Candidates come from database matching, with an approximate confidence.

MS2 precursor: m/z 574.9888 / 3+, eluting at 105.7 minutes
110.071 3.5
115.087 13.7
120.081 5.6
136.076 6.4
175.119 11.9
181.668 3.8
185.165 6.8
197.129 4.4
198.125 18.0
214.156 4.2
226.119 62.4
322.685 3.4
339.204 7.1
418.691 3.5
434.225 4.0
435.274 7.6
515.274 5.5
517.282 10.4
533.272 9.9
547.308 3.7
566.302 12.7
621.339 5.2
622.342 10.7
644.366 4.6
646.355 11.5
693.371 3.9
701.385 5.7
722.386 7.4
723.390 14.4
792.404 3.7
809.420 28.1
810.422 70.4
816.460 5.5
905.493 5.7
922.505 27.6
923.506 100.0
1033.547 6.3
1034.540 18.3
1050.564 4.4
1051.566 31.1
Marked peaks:
ion	m/z
y1	175.119
y4	533.272
y5	646.355
y7	816.460
b7	693.371
a2	214.156
imm. H	110.071
Interpretation: QLHSLGGLTGLLEQTR
Posterior probability: 90%
Alternatives: n/a
Modified residues: none | Theoretical neutral mass: 1721.9424 Da | Mass error: +1.2 ppm | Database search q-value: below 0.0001 | Protein: Uncharacterized protein Rv0048c (Rv0048c, P9WM87) | Residues: 141-156 | Species: Mycobacterium tuberculosis | Observed mass: 1721.945 Da

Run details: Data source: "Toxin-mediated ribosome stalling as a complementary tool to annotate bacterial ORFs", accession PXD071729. The sample was obtained from Mycobacterium tuberculosis H37Rv. The peptides result from digestion with trypsin. Recorded on Orbitrap Eclipse.